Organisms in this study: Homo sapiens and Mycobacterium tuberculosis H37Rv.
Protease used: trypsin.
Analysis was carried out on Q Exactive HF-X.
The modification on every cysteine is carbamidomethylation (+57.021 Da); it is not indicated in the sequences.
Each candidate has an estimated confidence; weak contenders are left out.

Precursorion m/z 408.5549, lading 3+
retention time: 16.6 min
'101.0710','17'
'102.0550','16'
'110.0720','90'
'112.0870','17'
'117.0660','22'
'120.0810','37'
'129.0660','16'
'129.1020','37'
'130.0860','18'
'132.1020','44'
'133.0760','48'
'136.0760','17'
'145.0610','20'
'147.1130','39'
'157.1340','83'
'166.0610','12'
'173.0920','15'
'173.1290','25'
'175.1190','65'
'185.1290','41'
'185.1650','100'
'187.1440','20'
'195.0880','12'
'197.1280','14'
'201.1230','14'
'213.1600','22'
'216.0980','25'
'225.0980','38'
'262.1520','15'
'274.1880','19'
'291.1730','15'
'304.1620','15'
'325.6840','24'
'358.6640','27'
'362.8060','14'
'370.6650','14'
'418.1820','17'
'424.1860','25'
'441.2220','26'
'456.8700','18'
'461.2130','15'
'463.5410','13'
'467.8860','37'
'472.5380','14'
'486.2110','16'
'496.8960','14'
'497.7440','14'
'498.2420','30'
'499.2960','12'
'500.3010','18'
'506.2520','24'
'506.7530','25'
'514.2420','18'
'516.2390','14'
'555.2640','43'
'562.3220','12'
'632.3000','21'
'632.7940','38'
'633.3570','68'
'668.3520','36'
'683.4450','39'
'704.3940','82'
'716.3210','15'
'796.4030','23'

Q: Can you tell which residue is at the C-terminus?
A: That is arginine (R).

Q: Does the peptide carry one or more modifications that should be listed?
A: No, there is none to report.

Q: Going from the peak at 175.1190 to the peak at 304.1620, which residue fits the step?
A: The spacing comes out at 129.0430. That corresponds to glutamate (E), residue mass 129.0426.

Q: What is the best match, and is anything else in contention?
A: LVTNQLNHER 0.99

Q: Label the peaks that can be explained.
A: a2 = 185.1650, imm H = 110.0720, y1 = 175.1190, y4 = 555.2640, y5 = 668.3520, y3 = 441.2220, y8^2+ iso1 = 506.7530, y8^2+ = 506.2520, y6 = 796.4030, b2 = 213.1600, imm Q = 101.0710, imm R-NH3 = 112.0870, imm E = 102.0550, y2 = 304.1620, y8-NH3^2+ = 497.7440

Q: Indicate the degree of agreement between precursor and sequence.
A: Compared with the calculated m/z (408.5546), the error amounts to +0.8 ppm.

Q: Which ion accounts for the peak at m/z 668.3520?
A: The ion y5 gives the peak at m/z 668.3520; it corresponds to the last 5 residues (LNHER), charge 1+.

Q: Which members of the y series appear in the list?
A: y1, y2, y3, y4, y5, y6 and y8.

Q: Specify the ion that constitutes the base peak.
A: The ion a2 gives the peak at m/z 185.1650; it corresponds to the first 2 residues (LV), charge 1+, minus CO.